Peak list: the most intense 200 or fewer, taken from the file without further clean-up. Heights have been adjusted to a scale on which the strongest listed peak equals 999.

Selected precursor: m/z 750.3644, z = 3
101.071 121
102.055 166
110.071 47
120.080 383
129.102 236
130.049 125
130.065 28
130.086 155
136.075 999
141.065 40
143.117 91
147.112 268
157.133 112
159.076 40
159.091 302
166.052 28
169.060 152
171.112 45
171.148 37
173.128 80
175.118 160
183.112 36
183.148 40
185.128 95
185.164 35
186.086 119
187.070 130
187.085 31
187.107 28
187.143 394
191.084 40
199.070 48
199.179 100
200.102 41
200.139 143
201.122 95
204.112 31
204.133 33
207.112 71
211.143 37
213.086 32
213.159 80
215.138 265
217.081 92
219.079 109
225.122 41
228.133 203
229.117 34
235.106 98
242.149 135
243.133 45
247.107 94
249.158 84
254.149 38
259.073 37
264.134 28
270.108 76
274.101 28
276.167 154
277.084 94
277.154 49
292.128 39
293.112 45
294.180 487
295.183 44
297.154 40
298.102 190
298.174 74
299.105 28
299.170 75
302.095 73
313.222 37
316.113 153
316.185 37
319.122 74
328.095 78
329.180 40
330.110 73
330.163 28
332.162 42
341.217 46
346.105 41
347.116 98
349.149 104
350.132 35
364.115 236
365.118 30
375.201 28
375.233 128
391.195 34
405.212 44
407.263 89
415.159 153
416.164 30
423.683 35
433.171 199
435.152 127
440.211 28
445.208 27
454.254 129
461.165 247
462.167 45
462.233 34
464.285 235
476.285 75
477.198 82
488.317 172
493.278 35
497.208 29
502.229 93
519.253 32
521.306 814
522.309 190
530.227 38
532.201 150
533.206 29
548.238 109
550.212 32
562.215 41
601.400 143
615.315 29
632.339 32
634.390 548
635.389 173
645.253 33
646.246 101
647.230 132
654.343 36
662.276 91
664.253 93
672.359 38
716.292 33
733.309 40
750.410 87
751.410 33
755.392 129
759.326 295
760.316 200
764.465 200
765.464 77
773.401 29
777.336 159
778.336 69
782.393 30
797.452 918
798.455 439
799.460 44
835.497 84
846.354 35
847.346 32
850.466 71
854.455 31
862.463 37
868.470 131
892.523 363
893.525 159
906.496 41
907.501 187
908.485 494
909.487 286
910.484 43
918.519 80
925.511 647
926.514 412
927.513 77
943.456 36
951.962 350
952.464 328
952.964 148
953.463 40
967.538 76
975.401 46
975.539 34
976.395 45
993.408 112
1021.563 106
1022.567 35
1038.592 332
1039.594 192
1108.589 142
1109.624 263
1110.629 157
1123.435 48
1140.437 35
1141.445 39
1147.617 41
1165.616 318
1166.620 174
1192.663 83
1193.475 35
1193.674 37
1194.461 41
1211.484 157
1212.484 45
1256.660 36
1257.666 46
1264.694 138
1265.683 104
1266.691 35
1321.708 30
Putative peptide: EGEYANLSEM[Oxidation]ALQYLGGIFK
Confidence: near certain, 99%
Molecular formula: C101H153N23O33S; Theoretical neutral mass: 2248.0722 Da; Error: -0.4 ppm; Explained intensity: 64%; Bond coverage: 16 of 19; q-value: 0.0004; Order taken from the database: E1-G2, Y4-A5, S8-E9
Fragment assignments: imm Q = 101.071 | a1 = 102.055 | imm F = 120.080 | y1-18 = 129.102 | y1-17 = 130.086 | imm Y = 136.075 | internal LG-28 = 143.117 | y1 = 147.112 | internal AL-28 = 157.133 | a2 = 159.076 | b2-18 = 169.060 | internal LG = 171.112 | internal LS-28 = 173.128 | internal LS-18 = 183.112 | internal AL = 185.128 | internal AN = 186.086 | b2 = 187.070 | internal M[Oxidation]A-28 = 191.084 | internal SE-18 = 199.070 | internal NL-28 = 200.139 | internal LS = 201.122 | y3^2+ = 204.133 | internal YA-28 = 207.112 | internal SE = 217.081 | internal M[Oxidation]A = 219.079 | internal NL = 228.133 | internal YA = 235.106 | internal LQ = 242.149 | internal EM[Oxidation]-18 = 259.073 | internal QY-28 = 264.134 | y2-18 = 276.167 | internal EM[Oxidation] = 277.084 | y2-17 = 277.154 | internal QY = 292.128 | internal EY = 293.112 | y2 = 294.180 | y2 isotope = 295.183 | b3-18 = 298.102 | b3-18 isotope = 299.105 | internal ANL = 299.170 | b3 = 316.113 | internal LSE = 330.163 | internal M[Oxidation]AL = 332.162 | internal LGGI = 341.217 | internal SEM[Oxidation]-18 = 346.105 | internal YAN = 349.149 | internal GEY = 350.132 | internal SEM[Oxidation] = 364.115 | internal SEM[Oxidation] isotope = 365.118 | internal GGIF = 375.201 | internal YLGG = 391.195 | internal LQY = 405.212 | y3 = 407.263 | internal SEM[Oxidation]A = 435.152 | b4-18 = 461.165 | b4-18 isotope = 462.167 | internal YANL = 462.233 | y4 = 464.285 | internal LSEM[Oxidation] = 477.198 | y5 = 521.306 | y5 isotope = 522.309 | b5-18 = 532.201 | b5-18 isotope = 533.206 | b5 = 550.212 | y6 = 634.390 | y6 isotope = 635.389 | b6-18 = 646.246 | b6-17 = 647.230 | b6 = 664.253 | b7-18 = 759.326 | b7-17 = 760.316 | b7 = 777.336 | b7 isotope = 778.336 | y7 = 797.452 | y7 isotope = 798.455 | y7 2nd isotope = 799.460 | b8-18 = 846.354 | b8-17 = 847.346 | y8-17 = 908.485 | y8-17 isotope = 909.487 | y8-17 2nd isotope = 910.484 | y8 = 925.511 | y8 isotope = 926.514 | y8 2nd isotope = 927.513 | b9-18 = 975.401 | b9 = 993.408 | y9-17 = 1021.563 | y9-17 isotope = 1022.567 | y9 = 1038.592 | y9 isotope = 1039.594 | y10 = 1109.624 | y10 isotope = 1110.629 | b10 = 1140.437 | b10 isotope = 1141.445 | y11-64 = 1192.663 | b11-18 = 1193.475 | y11-64 isotope = 1193.674 | b11-17 = 1194.461 | b11 = 1211.484 | b11 isotope = 1212.484 | y11 = 1256.660 | y11 isotope = 1257.666 | y12-64 = 1321.708

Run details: Digestion of the proteins employed trypsin.